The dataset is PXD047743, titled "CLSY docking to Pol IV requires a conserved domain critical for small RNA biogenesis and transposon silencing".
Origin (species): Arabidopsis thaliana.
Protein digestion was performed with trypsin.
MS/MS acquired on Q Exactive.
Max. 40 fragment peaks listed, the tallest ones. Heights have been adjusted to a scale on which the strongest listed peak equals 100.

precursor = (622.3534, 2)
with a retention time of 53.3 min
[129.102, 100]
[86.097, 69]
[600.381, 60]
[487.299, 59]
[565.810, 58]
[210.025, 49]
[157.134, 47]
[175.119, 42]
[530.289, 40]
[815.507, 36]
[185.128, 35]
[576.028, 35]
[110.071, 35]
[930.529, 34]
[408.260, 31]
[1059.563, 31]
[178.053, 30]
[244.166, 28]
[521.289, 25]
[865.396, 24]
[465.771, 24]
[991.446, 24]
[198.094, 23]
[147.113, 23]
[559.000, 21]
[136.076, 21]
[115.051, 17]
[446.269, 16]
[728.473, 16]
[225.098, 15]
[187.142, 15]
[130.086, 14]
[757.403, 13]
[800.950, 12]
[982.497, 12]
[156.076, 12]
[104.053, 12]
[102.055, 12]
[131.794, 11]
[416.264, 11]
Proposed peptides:
1. LAEDSKLALQR (prob. 99%)
Modifications: none
Share of listed intensity explained: 54%
Bonds covered: 9 of 10
Neutral mass: 1242.692 Da
Order taken from the database: L9-Q10
Marked peaks:
175.12	y1+
416.26	y3+
487.30	y4+
600.38	y5+
728.47	y6+
815.51	y7+
408.26	y7++
930.53	y8+
465.77	y8++
1059.56	y9+
530.29	y9++
565.81	y10++
185.13	b2+
757.40	b7+
521.29	y9-H2O++
157.13	a2+
86.10	L/I immonium
102.06	E immonium